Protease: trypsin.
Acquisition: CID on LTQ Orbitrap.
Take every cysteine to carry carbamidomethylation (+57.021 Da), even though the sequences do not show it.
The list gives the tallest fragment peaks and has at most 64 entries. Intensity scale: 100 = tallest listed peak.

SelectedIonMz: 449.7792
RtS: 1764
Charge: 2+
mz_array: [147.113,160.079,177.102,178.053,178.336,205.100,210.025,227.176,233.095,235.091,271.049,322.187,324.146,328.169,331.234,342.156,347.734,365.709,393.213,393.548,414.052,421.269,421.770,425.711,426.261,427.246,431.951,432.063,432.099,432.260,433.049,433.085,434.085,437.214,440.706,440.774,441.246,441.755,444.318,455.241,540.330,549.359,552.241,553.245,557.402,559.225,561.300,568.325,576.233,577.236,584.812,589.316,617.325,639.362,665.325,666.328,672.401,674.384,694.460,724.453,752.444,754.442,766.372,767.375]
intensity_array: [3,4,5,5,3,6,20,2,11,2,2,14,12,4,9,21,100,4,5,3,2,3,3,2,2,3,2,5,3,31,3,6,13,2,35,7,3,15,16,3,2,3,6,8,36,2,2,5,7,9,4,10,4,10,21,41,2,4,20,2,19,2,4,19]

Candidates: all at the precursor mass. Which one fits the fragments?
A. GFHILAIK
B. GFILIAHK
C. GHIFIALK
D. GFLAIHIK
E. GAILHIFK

A, i.e. GFHILAIK. For the b and y ions, the match counts are 13 for A, 6 for B, 8 for C, 7 for D and 3 for E.

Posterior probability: 0.99
Labelled peaks: [(147.113, "y1"), (331.234, "y3"), (444.318, "y4"), (557.402, "y5"), (694.460, "y6"), (347.734, "y6++"), (421.269, "y7++"), (205.100, "b2"), (342.156, "b3"), (455.241, "b4"), (568.325, "b5"), (639.362, "b6"), (752.444, "b7"), (324.146, "b3-H2O"), (177.102, "a2"), (427.246, "a4"), (540.330, "a5"), (724.453, "a7"), (440.774, "prec-H2O++"), (227.176, "int IL"), (421.770, "y7++ iso1")]